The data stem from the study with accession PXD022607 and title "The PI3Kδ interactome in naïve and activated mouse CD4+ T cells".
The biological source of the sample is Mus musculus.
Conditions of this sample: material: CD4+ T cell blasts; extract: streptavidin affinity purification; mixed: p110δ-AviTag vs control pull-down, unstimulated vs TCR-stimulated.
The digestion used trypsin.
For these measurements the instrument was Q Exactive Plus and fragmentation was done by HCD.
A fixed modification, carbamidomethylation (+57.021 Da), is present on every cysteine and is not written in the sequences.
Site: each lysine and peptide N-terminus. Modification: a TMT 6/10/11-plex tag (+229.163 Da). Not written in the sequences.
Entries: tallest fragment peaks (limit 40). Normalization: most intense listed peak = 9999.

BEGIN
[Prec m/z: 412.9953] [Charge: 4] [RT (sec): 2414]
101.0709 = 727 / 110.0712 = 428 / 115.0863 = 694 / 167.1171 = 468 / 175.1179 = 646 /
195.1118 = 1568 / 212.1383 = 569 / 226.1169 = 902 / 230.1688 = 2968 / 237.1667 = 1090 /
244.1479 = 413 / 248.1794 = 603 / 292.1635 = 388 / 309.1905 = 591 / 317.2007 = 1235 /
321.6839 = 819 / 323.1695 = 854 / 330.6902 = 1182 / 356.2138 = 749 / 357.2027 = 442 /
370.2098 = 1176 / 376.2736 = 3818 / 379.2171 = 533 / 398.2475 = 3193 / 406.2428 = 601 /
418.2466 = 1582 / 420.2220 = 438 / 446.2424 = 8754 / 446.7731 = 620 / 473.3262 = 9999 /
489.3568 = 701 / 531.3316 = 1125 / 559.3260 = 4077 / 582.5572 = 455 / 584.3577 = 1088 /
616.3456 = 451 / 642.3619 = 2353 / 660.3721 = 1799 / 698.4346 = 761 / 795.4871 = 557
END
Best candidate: SEITPPPPQPK (prob. 99%)
PTMs: only the fixed ones
Mass error: -4.9 ppm
Bond coverage: 9 of 10
Protein: Lipoamide acyltransferase component of branched-chain alpha-keto acid dehydrogenase complex, mitochondrial (Dbt, P53395)
Residues: 223-233
Organism: Mus musculus
Precursor neutral mass: 1647.952 Da
Order taken from the database: P8-Q9
Identified fragments:
imm(Q)	101.0709
int PP-CO	167.1171
int PP	195.1118
int PQ	226.1169
whole tag	230.1688
y2 2+	237.1667
int PPP	292.1635
b1	317.2007
int PPQ	323.1695
y1	376.2736
y5 2+	398.2475
a2	418.2466
int PPPQ	420.2220
b2	446.2424
y6 2+	446.7731
y2	473.3262
a3	531.3316
b3	559.3260
y3-NH3	584.3577
b4-H2O	642.3619
b4	660.3721
y4	698.4346
y5	795.4871